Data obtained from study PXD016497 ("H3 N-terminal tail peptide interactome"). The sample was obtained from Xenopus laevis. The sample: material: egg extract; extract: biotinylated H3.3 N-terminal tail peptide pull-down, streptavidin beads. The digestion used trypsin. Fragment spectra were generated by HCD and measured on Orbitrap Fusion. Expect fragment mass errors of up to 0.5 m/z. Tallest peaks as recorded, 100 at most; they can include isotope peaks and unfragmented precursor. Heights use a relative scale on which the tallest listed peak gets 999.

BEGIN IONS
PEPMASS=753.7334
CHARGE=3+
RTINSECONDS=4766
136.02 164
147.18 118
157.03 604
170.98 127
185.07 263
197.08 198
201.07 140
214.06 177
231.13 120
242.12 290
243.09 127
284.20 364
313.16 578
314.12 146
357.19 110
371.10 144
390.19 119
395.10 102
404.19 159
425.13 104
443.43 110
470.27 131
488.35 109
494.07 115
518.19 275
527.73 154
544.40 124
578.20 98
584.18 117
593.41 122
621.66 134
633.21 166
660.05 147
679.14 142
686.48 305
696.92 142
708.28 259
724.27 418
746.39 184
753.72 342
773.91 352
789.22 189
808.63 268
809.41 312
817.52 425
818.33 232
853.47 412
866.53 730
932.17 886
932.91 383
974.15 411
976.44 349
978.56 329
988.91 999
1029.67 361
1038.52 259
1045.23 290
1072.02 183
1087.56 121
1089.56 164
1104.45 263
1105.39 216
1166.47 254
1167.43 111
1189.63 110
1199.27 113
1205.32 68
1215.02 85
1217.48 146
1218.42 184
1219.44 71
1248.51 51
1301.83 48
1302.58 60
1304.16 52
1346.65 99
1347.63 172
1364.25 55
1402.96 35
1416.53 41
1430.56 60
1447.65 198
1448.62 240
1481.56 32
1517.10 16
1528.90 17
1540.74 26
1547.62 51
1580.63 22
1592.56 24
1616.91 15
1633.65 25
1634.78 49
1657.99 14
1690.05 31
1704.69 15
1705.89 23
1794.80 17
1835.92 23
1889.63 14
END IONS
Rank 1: AIQLEASVTELQTELDQSRK
Posterior probability: 99%
Theoretical neutral mass: 2258.1754 Da
Mass error: +1.3 ppm
Intensity explained: 31%
Bond coverage: 15 of 19
Precursor neutral mass: 2258.178 Da
Order taken from the database: A1-I2, L4-E5, T13-E14, S18-R19
Assigned peaks: y1 147.18, a2 157.03, b2 185.07, b3 313.16, b7++ 357.19, y3 390.19, y4 518.19, b11++ 578.20, y5 633.21, y12++ 724.27, y6 746.39, y13++ 773.91, y14++ 817.52, y17++ 974.15, y8 976.44, y18++ 1038.52, y9-NH3 1087.56, y9 1104.45, y9 iso1 1105.39, y10 1217.48, y11 1346.65, y12 1447.65, y14 1633.65, y15 1704.69